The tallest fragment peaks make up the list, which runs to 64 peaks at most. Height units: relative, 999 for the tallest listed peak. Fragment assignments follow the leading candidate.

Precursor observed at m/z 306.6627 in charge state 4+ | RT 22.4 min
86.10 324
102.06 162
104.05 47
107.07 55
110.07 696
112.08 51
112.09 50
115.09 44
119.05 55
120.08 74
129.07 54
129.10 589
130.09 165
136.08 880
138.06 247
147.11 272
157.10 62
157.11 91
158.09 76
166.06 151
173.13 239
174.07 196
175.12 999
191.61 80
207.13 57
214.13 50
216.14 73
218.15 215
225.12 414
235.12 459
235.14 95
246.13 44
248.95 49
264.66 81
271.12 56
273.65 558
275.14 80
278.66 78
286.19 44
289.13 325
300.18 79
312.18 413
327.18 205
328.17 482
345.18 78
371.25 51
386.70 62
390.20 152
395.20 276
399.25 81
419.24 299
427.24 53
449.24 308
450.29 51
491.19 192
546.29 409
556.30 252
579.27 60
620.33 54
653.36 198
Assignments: y1 (175.12) | y2 (312.18) | y3 (449.24) | y3 2+ (225.12) | y4 (546.29) | y4 2+ (273.65) | b2 (216.14) | b3 (345.18) | y1-H2O (157.11) | y1-NH3 (158.09) | internal-PH-CO (207.13) | internal-PH (235.12) | imm(E) (102.06) | imm(H) (110.07) | imm(R-NH3) (112.09) | imm(Y) (136.08)
Proposed sequence: SKEAYVPHHR, probability 99%
Calculated monoisotopic mass: 1222.6207 Da | Precursor mass error: +0.8 ppm | Share of listed intensity explained: 47% | Bond coverage: 6 of 9 | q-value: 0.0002 | Measured neutral mass: 1222.622 Da

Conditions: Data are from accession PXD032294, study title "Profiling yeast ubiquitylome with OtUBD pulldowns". The sample originates from Saccharomyces cerevisiae. The sample: material: whole cell lysate, affinity pulldown eluate; medium: YPD; time: mid-exponential phase. The sample was digested using trypsin. MS/MS acquired on Q Exactive.